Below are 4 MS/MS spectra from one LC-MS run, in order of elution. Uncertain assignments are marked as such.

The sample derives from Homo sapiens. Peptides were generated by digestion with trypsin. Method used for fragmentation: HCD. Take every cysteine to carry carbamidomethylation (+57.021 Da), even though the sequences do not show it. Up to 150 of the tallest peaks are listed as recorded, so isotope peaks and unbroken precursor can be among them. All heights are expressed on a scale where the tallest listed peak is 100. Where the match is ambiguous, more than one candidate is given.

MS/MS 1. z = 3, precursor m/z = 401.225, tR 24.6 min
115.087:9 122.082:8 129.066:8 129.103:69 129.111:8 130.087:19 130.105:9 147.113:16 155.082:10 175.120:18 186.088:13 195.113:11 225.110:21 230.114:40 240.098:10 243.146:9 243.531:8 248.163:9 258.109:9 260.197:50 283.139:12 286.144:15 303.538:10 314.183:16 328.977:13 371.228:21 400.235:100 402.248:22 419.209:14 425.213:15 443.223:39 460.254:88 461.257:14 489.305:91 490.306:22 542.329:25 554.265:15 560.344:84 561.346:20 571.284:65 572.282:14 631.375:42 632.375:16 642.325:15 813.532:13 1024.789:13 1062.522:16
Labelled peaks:
129.103 y1-H2O
130.087 y1-NH3
130.105 y1-H2O iso1
147.113 y1
186.088 NA internal
230.114 TQ internal
240.098 EQ-H2O internal
243.146 b2
258.109 EQ internal
260.197 y2
286.144 b5^2
314.183 b3
371.228 y3-NH3
425.213 b4-H2O
443.223 b4
489.305 y4
490.306 y4 iso1
542.329 y5-H2O
554.265 b5-NH3
560.344 y5
561.346 y5 iso1
571.284 b5
631.375 y6
632.375 y6 iso1
642.325 b6
Suggested sequence: KNAEQAATQLK (0.99)

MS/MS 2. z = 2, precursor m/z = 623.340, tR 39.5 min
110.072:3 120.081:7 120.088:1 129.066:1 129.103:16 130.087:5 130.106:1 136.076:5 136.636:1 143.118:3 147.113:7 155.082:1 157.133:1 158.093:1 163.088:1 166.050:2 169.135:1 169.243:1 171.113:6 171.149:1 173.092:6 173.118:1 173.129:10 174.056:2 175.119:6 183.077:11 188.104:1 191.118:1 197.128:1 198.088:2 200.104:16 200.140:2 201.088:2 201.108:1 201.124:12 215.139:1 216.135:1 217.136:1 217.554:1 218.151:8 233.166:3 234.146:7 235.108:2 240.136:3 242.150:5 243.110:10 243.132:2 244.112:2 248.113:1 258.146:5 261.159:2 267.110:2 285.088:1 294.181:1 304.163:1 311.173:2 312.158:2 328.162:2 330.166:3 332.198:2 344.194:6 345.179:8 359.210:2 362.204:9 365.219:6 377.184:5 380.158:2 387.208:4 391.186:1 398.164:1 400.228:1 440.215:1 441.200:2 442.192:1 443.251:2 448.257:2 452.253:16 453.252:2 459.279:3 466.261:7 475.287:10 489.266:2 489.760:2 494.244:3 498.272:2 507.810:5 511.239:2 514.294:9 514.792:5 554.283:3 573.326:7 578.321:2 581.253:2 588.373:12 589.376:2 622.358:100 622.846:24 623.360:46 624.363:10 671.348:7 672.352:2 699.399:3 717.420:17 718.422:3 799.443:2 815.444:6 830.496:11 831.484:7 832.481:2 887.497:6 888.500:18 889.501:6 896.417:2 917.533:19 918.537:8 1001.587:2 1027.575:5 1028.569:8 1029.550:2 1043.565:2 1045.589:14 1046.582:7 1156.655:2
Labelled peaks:
129.103 y1-H2O
130.087 y1-NH3
130.106 y1-H2O iso1
147.113 y1
183.077 b2-NH3
200.104 b2
201.108 b2 iso1
216.135 y2-H2O
234.146 y2
312.158 SLE-H2O internal
328.162 b3
330.166 SLE internal
344.194 y3-H2O
345.179 y3-NH3
359.210 y6^2
362.204 y3
398.164 b4-NH3
443.251 SLEL internal
475.287 y4
514.294 y9-H2O^2
514.792 y9-H2O^2 iso1
578.321 y10-H2O^2
588.373 y5
589.376 y5 iso1
622.846 precursor^2
699.399 y6-H2O
717.420 y6
718.422 y6 iso1
830.496 y7
917.533 y8
918.537 y8 iso1
1027.575 y9-H2O
1028.569 y9-NH3
1045.589 y9
Suggested sequence: AQQSLELIQSK isolated at M+1 (0.75); or AQ(+0.98)QSLELIQSK (0.15)

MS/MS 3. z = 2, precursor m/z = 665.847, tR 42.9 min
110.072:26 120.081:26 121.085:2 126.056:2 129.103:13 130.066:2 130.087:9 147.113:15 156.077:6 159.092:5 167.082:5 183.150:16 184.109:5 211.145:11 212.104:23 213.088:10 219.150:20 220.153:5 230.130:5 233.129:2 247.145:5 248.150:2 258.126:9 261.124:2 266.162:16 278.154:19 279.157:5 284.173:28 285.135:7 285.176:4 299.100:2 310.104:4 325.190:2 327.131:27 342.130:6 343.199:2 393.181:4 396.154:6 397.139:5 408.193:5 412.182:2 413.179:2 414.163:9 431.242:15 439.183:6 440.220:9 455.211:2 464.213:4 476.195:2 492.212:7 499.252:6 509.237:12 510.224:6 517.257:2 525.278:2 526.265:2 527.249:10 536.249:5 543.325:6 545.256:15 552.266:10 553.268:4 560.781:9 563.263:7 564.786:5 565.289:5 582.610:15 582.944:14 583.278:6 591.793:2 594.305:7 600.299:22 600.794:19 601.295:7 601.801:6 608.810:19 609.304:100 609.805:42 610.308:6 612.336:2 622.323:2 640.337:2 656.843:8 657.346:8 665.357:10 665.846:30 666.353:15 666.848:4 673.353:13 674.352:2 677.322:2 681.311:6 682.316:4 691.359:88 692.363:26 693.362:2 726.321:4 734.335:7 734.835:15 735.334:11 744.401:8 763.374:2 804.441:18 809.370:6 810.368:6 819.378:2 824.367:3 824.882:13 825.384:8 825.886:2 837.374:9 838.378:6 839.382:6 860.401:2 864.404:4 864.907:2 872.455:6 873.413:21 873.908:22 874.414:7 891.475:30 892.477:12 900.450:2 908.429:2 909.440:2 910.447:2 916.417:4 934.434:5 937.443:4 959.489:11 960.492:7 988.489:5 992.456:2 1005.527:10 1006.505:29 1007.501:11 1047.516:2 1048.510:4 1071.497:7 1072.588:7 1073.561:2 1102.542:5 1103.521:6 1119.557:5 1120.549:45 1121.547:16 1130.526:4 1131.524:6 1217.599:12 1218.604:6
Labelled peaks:
110.072 immonium H
120.081 immonium F
121.085 immonium F iso1
129.103 y1-H2O
130.087 y1-NH3
147.113 y1
183.150 a2
184.109 PN-CO internal
211.145 b2
212.104 PN internal
233.129 PY-CO internal
261.124 PY internal
266.162 y2-H2O
284.173 y2
285.135 FH internal
285.176 y2 iso1
325.190 b3
327.131 PNN(+0.98) internal
408.193 PYF internal
414.163 PNN(+0.98)S internal
431.242 y3
440.220 b4
499.252 a5
509.237 b5-H2O
510.224 b5-NH3
527.249 b5
545.256 PYFH internal
552.266 y9-NH3^2
560.781 y9^2
594.305 y4
600.299 y10-H2O^2
600.794 y10-NH3^2
601.295 y10-NH3^2 iso1
601.801 y10-NH3^2 iso2
609.304 y10^2
609.805 y10^2 iso1
610.308 y10^2 iso2
612.336 a6
622.323 b6-H2O
640.337 b6
656.843 precursor-H2O^2
657.346 precursor-H2O^2 iso1
665.846 precursor^2
666.353 precursor^2 iso1
691.359 y5
692.363 y5 iso1
693.362 y5 iso2
804.441 y6
872.455 a8
891.475 y7
892.477 y7 iso1
900.450 b8
988.489 y8-H2O
1006.505 y8
1007.501 y8 iso1
1047.516 b9
1102.542 y9-H2O
1103.521 y9-NH3
1120.549 y9
1121.547 y9 iso1
1217.599 y10
1218.604 y10 iso1
Suggested sequence: IPNN(+0.98)SLPYFHK (0.55); or IPN(+0.98)NSLPYFHK (0.40)

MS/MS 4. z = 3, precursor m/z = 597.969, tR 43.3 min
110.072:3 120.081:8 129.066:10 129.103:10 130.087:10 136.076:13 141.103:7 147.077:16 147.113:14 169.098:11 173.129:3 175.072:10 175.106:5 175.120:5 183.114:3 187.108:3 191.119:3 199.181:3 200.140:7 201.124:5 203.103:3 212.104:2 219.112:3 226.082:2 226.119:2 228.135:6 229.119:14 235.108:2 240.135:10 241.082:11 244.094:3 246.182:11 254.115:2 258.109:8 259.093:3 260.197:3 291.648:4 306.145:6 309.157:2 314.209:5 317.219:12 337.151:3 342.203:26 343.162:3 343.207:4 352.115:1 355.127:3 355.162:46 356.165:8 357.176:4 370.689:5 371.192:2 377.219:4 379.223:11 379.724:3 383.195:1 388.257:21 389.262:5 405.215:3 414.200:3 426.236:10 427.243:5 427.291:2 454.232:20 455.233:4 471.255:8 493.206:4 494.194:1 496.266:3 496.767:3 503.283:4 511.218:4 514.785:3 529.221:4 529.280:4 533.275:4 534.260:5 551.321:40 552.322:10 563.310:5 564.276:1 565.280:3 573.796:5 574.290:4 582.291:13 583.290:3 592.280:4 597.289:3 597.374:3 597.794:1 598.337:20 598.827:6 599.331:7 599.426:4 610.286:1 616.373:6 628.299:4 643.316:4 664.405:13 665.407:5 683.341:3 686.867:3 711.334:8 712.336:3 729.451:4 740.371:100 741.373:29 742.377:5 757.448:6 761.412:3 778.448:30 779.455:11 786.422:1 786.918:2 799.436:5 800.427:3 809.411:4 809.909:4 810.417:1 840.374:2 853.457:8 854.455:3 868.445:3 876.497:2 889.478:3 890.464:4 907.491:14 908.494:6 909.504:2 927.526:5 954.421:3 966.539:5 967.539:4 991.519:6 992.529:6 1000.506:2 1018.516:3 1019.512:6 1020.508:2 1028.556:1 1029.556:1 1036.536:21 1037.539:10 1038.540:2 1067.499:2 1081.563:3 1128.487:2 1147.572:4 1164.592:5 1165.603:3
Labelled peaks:
129.103 y1-H2O
130.087 y1-NH3
136.076 immonium Y
147.077 a2
147.113 y1
175.072 b2
240.135 PAA internal
246.182 y2
254.115 b3-H2O
258.109 AAD internal
306.145 YAA internal
317.219 y3
343.162 b4
355.162 PAAD internal
356.165 PAAD internal iso1
357.176 VQE internal
388.257 y4
389.262 y4 iso1
405.215 YAAV internal
414.200 b5
454.232 PAADV internal
455.233 PAADV internal iso1
511.218 b6-H2O
529.221 b6
551.321 y5
552.322 y5 iso1
573.796 y10-H2O^2
574.290 y10-NH3^2
582.291 PAADVQ internal
583.290 PAADVQ internal iso1
610.286 b7-H2O
628.299 b7
664.405 y6
665.407 y6 iso1
778.448 y7
779.455 y7 iso1
809.411 y15^2
809.909 y15^2 iso1
810.417 y15^2 iso2
889.478 y8-H2O
890.464 y8-NH3
907.491 y8
908.494 y8 iso1
909.504 y8 iso2
1018.516 y9-H2O
1019.512 y9-NH3
1020.508 y9-NH3 iso1
1036.536 y9
1037.539 y9 iso1
1038.540 y9 iso2
1128.487 b11
1147.572 y10-NH3
1164.592 y10
1165.603 y10 iso1
Suggested sequence: SSPAADVQEENLYAAVK (0.99)